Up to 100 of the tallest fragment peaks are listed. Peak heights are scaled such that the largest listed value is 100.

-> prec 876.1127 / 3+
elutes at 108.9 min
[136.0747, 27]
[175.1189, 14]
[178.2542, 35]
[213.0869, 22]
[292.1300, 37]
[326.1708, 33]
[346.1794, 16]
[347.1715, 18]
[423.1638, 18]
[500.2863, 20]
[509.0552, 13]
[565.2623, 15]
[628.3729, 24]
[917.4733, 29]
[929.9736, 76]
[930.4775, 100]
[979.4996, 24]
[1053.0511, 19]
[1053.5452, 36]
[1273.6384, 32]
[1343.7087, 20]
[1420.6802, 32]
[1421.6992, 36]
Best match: AGYMVFVPDILFGDAISSDKPIDR
Probability correct: 0.90
Modifications: none
Calculated monoisotopic mass: 2625.3149 Da
Error: +0.5 ppm
Intensity explained: 78%
Backbone bonds with an ion: 11 of 23
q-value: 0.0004
Precursor neutral mass: 2625.316 Da
Termini: one end was not made by the enzyme
Stretches of unproven order: A1-Y3, P8-L11, G13-I16, S17-D19, P21-D23
Ion assignments: 136.0747 (Imm-Y); 175.1189 (y1); 213.0869 (int(PD)); 292.1300 (b3); 326.1708 (int(PDI)); 423.1638 (b4); 500.2863 (y4); 628.3729 (y5); 917.4733 (y8); 929.9736 (y17^2); 930.4775 (y17^2 M+1); 979.4996 (y18^2); 1053.0511 (y19^2); 1053.5452 (y19^2 M+1); 1273.6384 (y12); 1420.6802 (y13)

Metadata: Sample conditions: organism: Saccharomyces cerevisiae. enzyme=trypsin. The spectra were recorded with HCD fragmentation.